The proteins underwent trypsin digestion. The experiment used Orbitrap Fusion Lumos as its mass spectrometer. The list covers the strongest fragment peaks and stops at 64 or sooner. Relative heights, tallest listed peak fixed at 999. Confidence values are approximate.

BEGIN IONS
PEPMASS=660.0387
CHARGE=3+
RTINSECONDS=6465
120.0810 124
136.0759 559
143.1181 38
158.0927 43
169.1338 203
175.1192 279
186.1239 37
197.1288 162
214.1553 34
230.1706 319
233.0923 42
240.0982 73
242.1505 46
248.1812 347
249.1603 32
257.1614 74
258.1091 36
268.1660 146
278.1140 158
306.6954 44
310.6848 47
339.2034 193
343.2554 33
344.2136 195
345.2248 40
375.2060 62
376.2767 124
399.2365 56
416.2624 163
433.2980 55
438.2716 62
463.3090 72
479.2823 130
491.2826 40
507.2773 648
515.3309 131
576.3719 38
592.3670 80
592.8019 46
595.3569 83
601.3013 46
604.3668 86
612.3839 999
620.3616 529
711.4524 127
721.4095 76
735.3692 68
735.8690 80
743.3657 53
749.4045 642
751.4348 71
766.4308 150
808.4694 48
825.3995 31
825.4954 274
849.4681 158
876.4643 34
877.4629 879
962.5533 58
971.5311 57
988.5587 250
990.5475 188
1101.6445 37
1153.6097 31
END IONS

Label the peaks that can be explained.
  136.08 immonium Y
  158.09 y1-NH3
  169.13 int. VP-CO
  175.12 y1
  197.13 int. VP
  214.16 int. QI-CO
  230.17 whole tag
  240.10 int. EQ-H2O
  242.15 int. QI
  257.16 y2-NH3
  258.11 int. EQ
  268.17 int. PVA
  278.11 int. YN
  306.70 y6 2+
  339.20 int. PVAA
  344.21 b1
  345.22 y3
  399.24 y4-NH3
  416.26 y4
  438.27 int. PVAAV
  479.28 a2
  491.28 y13 3+
  507.28 b2
  515.33 y5
  592.37 a3
  595.36 y6-NH3
  612.38 y6
  620.36 b3
  711.45 y7
  721.41 a4
  749.40 b4
  808.47 y8-NH3
  825.50 y8
  849.47 a5
  877.46 b5
  962.55 a6
  971.53 y9-NH3
  988.56 y9
  990.55 b6
  1101.64 y10
  1153.61 b7

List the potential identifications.
  [+229.1629]-NYLEQIYNVPVAAVR - 0.99